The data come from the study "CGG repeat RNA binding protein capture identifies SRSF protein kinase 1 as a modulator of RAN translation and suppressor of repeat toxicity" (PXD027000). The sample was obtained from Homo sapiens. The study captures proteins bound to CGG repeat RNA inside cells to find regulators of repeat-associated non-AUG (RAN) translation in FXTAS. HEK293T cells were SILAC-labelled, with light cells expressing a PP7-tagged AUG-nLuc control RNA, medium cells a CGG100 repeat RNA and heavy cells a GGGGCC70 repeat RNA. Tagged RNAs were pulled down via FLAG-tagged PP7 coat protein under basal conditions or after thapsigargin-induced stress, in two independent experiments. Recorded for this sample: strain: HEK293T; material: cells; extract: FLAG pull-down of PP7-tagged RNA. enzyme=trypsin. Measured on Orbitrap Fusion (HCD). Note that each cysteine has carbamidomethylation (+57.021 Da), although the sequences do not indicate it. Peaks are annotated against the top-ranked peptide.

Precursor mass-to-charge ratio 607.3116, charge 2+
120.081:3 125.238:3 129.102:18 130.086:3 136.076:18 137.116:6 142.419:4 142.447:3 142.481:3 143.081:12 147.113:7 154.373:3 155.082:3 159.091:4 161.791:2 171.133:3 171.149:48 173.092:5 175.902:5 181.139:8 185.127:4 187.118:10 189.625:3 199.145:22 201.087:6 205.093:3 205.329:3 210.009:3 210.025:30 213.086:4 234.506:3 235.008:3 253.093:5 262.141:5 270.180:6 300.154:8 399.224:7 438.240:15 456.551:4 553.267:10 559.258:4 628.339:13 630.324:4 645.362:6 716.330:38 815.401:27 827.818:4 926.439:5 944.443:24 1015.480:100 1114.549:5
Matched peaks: 181.139 (y1 +R(+6)), 438.240 (y3 +QE), 553.267 (y4 +D), 716.330 (y5 +Y), 815.401 (y6 +V), 944.443 (y7 +E), 1015.480 (y8 +A), 1114.549 (y9 +V), 199.145 (b2 +VV), 270.180 (b3 +A), 399.224 (b4 +E), 926.439 (y7-H2O), 171.149 (a2), 173.092 (int AE-CO), 201.087 (int AE), 300.154 (int VAE), 136.076 (imm(Y))
What it could be:
1. VVAEVYDQER(+6) (confidence 99%)
Modified residues: a heavy SILAC label on R10; Calculated mass: 1212.6082 Da; Share of listed intensity explained: 65%; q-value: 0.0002; Protein's organism: Homo sapiens; Neutral mass: 1212.609 Da; Stretches of unproven order: Q8-E9